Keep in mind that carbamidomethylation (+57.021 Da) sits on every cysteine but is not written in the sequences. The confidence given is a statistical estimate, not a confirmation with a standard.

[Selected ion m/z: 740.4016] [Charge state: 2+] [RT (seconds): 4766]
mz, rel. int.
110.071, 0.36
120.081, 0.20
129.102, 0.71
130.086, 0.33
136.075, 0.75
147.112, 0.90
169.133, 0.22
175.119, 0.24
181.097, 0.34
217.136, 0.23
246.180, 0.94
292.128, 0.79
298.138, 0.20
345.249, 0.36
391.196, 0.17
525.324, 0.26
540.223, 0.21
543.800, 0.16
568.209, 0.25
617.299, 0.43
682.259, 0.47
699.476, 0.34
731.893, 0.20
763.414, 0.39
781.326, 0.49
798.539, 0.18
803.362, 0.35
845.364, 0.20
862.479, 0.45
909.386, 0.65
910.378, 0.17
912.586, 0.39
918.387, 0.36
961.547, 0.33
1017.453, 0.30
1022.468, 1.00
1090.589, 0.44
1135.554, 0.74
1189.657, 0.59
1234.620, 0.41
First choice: (pyro)-QMTSHNVGALLVVK [very high]
Elemental formula: C65H110N18O19S
Theoretical neutral mass: 1478.7915 Da
Share of listed intensity explained: 53%
Bond coverage: 9 of 13
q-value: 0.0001
Marked peaks:
immonium H 110.071
y1-H2O 129.102
y1-NH3 130.086
y1 147.112
y2 246.180
y3 345.249
y10^2 525.324
b6 682.259
y7 699.476
p-NH3^2 731.893
b7 781.326
y8 798.539
b9 909.386
y9 912.586
b10 1022.468
b11 1135.554
b12 1234.620

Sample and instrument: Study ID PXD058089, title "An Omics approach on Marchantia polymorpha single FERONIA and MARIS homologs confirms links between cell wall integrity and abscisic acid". organism=Marchantia polymorpha. Sample conditions: run type: fraction series; material: thallus with rhizoids; pooled conditions: Tak-1, Tak-2, Mpfer-1, Mpmri-1; extract: strong cation exchange fractionation; fraction: SCX fraction 7. The peptides come from proteins digested with trypsin. These are HCD spectra acquired on Q Exactive Plus.